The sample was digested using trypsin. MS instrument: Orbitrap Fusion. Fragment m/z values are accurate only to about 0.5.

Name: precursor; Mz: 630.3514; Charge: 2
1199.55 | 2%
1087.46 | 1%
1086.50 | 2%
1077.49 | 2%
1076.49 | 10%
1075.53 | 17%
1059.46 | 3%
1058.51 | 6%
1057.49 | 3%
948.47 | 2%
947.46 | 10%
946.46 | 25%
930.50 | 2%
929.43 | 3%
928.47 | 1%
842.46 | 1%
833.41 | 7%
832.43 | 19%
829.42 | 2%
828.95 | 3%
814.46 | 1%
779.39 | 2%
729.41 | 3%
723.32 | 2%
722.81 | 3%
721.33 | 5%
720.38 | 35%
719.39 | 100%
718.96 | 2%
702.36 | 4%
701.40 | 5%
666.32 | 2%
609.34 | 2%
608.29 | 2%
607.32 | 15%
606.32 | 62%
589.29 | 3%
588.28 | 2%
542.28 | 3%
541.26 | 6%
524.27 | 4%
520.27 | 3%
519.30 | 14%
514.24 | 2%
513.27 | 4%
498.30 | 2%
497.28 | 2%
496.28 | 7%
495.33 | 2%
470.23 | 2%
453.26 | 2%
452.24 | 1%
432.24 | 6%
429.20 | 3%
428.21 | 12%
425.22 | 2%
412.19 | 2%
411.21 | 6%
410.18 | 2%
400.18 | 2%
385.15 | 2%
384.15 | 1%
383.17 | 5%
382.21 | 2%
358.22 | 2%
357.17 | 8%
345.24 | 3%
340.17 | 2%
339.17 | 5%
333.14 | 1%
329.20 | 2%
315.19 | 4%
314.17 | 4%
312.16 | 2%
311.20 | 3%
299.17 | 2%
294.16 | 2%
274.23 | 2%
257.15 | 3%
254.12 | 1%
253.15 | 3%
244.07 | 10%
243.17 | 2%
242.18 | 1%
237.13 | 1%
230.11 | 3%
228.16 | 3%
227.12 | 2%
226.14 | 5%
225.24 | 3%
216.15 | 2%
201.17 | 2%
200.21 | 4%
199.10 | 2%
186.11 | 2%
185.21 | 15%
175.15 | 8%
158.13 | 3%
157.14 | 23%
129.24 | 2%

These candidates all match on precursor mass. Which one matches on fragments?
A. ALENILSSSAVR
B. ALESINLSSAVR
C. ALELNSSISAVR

Answer A: ALENILSSSAVR.

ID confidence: firm
Identified fragments:
  157.14 a2+ or y1-H2O+
  175.15 y1+
  185.21 b2+
  257.15 y2-NH3+
  314.17 b3+
  345.24 y3+
  410.18 b4-H2O+
  411.21 b4-NH3+
  428.21 b4+
  429.20 b4+ isotope
  432.24 y4+
  513.27 a5+
  519.30 y5+
  520.27 y5+ isotope
  524.27 b5-NH3+
  541.26 b5+
  588.28 y6-H2O+
  589.29 y6-NH3+
  606.32 y6+
  607.32 y6+ isotope
  701.40 y7-H2O+
  719.39 y7+
  720.38 y7+ isotope
  723.32 b7-H2O+
  832.43 y8+
  833.41 y8+ isotope
  929.43 y9-NH3+
  930.50 y9-NH3+ isotope
  946.46 y9+
  947.46 y9+ isotope
  1058.51 y10-NH3+
  1059.46 y10-NH3+ isotope
  1075.53 y10+
  1076.49 y10+ isotope